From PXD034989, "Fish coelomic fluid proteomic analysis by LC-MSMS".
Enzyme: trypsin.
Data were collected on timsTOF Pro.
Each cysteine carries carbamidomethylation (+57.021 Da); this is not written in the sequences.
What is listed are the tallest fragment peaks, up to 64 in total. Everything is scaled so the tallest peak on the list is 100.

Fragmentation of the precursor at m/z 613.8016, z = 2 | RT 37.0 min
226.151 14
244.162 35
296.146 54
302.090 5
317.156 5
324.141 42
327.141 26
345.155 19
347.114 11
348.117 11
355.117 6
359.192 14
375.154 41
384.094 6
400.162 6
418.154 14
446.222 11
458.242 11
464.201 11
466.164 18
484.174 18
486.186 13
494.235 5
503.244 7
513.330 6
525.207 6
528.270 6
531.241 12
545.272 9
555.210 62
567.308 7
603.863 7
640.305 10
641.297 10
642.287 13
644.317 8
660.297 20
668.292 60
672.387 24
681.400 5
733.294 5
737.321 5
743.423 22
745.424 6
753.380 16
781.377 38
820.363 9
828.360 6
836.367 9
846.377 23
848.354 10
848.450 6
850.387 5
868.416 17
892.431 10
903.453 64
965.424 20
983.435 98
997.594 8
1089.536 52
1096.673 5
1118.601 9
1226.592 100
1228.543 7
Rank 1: HWCALLSDPK, probability 99%
Mass error: -2.2 ppm
Explained intensity: 68%
Residues whose order the peaks leave open: P9-K10
Assigned peaks:
* 244.162 = y2
* 359.192 = y3
* 446.222 = y4
* 672.387 = y6
* 743.423 = y7
* 903.453 = y8
* 1089.536 = y9
* 545.272 = y9++
* 324.141 = b2
* 484.174 = b3
* 555.210 = b4
* 668.292 = b5
* 781.377 = b6
* 868.416 = b7
* 983.435 = b8
* 466.164 = b3-H2O
* 850.387 = b7-H2O
* 965.424 = b8-H2O
* 296.146 = a2
* 753.380 = a6
* 1226.592 = precursor
* 345.155 = internal CAL
* 347.114 = internal WC
* 418.154 = internal WCA
* 458.242 = internal CALL